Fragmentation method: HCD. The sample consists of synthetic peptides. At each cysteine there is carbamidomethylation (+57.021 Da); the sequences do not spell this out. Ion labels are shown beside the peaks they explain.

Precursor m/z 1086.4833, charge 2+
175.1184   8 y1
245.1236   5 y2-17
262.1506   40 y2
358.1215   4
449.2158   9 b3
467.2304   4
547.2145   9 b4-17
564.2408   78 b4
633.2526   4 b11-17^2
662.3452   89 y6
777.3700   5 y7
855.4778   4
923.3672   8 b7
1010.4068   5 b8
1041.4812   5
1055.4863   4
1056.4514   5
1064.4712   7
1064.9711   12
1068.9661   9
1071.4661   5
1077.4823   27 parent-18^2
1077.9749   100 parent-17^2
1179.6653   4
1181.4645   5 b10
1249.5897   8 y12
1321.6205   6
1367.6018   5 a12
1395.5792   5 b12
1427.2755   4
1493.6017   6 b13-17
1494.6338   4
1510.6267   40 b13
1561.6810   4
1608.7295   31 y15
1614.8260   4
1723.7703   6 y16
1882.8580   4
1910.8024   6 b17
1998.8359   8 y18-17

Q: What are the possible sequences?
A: RYEDCQASGNTLDSALESR
Estimated confidence: confident, 99%
Alternatives: none

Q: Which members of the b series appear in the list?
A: b3, b4, b7, b8, b10, b12, b13 and b17.

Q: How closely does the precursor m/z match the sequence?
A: Compared with the calculated m/z (1086.4847), the error amounts to -1.3 ppm.

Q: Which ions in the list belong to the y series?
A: y1, y2, y6, y7, y12, y15 and y16.

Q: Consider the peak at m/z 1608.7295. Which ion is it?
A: Peak at m/z 1608.7295, assigned y15: the last 15 residues (CQASGNTLDSALESR), charge 1+.